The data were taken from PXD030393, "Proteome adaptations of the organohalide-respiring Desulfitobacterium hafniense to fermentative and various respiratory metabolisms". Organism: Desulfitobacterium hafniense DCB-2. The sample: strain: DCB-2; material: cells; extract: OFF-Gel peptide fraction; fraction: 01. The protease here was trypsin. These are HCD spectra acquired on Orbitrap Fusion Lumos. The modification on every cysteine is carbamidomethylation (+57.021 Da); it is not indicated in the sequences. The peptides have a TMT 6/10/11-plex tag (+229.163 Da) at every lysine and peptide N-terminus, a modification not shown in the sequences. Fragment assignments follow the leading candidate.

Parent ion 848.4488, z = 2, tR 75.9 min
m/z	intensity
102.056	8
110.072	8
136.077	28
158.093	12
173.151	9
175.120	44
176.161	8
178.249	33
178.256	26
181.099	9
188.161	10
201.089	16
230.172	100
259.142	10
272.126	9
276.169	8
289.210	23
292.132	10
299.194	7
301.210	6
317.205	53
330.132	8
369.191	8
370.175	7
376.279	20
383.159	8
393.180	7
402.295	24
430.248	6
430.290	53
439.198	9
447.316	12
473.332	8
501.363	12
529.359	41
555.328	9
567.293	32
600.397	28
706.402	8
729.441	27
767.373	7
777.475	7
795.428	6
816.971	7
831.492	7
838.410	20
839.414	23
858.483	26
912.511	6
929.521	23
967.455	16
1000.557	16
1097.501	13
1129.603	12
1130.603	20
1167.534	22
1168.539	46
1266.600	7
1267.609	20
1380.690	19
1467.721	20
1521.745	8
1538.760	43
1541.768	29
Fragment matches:
ion	m/z
y1	175.120
y2	276.169
y4	567.293
y6	767.373
y7	838.410
y8	967.455
y10	1167.534
y11	1266.600
b1	317.205
b2	430.290
b3	529.359
b4	600.397
b5	729.441
b6	858.483
b7	929.521
b8	1000.557
b9	1129.603
y1-NH3	158.093
y2-NH3	259.142
a1	289.210
a2	402.295
a3	501.363
internal-AE	201.089
internal-EAA	272.126
internal-YQ	292.132
internal-AEE	330.132
internal-YQT	393.180
imm E	102.056
imm Y	136.077
tag ion	230.172
Rank 1: SLVAEEAAEYQTR - confident
Chemical formula: C70[13C]4H119N18[15N]O26; Intensity explained: 59%; Protein match: Prevent-host-death family protein (Dhaf_2156, B8FS52); Protein positions: 46-58; Measured neutral mass: 1694.883 Da; Order not shown by the fragments: Y10-Q11